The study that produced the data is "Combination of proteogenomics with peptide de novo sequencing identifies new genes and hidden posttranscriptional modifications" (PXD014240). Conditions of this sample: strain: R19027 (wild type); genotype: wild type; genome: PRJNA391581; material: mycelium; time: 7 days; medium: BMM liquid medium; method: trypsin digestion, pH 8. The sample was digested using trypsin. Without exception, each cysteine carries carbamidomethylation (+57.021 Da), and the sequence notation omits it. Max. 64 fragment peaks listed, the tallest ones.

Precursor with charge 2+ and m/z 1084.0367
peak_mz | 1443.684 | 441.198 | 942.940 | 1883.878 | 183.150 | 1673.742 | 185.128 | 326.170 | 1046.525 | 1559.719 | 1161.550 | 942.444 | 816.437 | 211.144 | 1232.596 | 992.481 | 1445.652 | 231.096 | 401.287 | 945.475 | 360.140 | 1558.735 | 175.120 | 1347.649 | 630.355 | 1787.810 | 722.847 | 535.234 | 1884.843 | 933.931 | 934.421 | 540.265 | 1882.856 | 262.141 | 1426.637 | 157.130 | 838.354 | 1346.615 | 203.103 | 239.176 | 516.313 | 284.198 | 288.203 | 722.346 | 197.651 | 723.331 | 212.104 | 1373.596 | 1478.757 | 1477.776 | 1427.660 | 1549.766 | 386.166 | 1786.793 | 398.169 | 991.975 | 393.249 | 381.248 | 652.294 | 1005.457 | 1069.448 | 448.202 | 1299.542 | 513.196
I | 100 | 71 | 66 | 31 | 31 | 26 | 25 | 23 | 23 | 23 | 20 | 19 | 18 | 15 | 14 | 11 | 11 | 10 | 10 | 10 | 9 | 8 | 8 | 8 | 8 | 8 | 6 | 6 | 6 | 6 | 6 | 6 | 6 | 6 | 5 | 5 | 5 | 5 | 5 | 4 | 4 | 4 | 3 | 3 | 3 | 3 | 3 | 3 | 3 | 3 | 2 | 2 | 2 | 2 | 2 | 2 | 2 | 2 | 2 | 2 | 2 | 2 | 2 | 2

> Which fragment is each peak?
157.13,a(2)
175.12,y(1)
183.15,int PI-CO
185.13,b(2)
203.10,int TE-CO
211.14,int PI
212.10,int PN
231.10,int TE
284.20,b(3)
288.20,y(2)
326.17,int PID
381.25,b(4)
398.17,int DPNA
401.29,y(3)
441.20,int PIDD
516.31,y(4)
630.36,y(5)
652.29,int PIDDPN
722.35,y(12)^2
816.44,y(6)
933.93,y(16)-NH3^2
942.44,y(16)^2
945.48,y(7)
991.98,y(17)^2
1046.53,y(8)
1161.55,y(9)
1232.60,y(10)
1346.62,y(11)
1443.68,y(12)
1673.74,y(14)
1883.88,y(16)

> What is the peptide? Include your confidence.
IAVPIDDPNADTEWNDILR
Confidence in the match: firm, 99%

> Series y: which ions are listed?
y1, y2, y3, y4, y5, y6, y7, y8, y9, y10, y11, y12, y14, y16 and y17.

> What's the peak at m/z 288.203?
m/z 288.203 is due to y(2), that is, the last 2 residues (LR), charge 1+.

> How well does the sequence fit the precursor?
Theoretical m/z 1084.0369; mass error -0.2 ppm.

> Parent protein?
Phosducin domain-containing protein (SMACR_01301, A0A8S8ZZS1), residues 9 to 27.